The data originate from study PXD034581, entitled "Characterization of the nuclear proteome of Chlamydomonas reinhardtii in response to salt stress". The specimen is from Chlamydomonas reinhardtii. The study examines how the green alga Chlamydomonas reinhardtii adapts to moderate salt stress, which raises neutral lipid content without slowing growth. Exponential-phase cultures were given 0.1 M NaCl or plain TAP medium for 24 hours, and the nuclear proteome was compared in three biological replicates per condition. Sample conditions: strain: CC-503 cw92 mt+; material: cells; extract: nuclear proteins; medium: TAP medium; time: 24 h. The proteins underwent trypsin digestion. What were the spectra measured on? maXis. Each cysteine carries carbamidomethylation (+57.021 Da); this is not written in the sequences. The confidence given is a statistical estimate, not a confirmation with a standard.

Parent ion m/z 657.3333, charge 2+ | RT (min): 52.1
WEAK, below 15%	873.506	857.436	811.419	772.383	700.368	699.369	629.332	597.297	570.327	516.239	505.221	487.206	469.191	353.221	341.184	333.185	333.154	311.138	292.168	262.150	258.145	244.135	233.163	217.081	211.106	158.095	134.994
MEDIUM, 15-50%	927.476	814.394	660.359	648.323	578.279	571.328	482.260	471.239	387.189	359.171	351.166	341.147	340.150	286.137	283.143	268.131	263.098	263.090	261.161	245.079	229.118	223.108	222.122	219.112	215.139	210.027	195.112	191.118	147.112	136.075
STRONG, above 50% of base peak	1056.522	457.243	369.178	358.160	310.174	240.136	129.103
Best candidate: EKELDEIFYK - high, 99%
Modified residues: none
Theoretical neutral mass: 1312.6551 Da
Error: -2.3 ppm
Explained intensity: 48%
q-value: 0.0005
Neutral mass: 1312.652 Da
Stretches of unproven order: E1-K2
Assignments:
y1-H2O 129.103
imm(Y) 136.075
y1 147.112
b2-H2O 240.136
b2 258.145
y2 310.174
internal ELD-H2O 340.150
y5-H2O 2+ 341.184
internal ELD 358.160
b3-H2O 369.178
b3 387.189
y3 457.243
b4-H2O 482.260
y4 570.327
prec-H2O 2+ 648.323
y5 699.369
y6 814.394
b7 857.436
y7 927.476
y8 1056.522